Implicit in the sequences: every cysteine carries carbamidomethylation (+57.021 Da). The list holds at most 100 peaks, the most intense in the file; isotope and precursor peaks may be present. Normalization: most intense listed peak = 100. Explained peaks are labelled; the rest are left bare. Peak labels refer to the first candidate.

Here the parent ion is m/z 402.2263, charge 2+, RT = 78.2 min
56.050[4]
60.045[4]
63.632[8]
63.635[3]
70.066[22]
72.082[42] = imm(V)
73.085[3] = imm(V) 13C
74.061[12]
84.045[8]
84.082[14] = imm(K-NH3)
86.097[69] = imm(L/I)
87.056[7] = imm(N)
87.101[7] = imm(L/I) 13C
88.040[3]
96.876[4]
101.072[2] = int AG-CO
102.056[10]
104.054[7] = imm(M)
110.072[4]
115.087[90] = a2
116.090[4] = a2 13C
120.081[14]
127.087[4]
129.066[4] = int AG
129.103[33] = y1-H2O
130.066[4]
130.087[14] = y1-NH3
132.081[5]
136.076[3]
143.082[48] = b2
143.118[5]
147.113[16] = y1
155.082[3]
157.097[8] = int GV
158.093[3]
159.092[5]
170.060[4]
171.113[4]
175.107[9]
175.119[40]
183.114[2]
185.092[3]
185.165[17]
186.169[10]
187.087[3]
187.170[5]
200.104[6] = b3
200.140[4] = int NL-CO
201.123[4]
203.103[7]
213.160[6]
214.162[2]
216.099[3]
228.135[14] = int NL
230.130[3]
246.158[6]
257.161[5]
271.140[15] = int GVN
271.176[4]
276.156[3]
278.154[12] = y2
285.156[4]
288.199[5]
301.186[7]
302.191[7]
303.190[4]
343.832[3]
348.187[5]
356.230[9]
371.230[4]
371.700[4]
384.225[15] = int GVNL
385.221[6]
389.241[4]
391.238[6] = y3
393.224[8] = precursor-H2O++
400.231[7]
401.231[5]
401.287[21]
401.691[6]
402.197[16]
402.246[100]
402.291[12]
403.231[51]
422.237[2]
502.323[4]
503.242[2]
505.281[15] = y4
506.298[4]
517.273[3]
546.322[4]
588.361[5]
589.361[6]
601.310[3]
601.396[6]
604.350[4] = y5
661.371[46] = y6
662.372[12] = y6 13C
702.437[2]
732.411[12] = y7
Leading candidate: AAGVNLMK (confidence 99%)
Formula: C34H62N10O10S
Theoretical neutral mass: 802.4371 Da
Precursor mass error: +1.2 ppm
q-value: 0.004
Neutral mass: 802.438 Da
Cleavage: one end was not made by the enzyme

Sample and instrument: Enzyme used for proteolysis: trypsin. These are HCD spectra acquired on Q Exactive.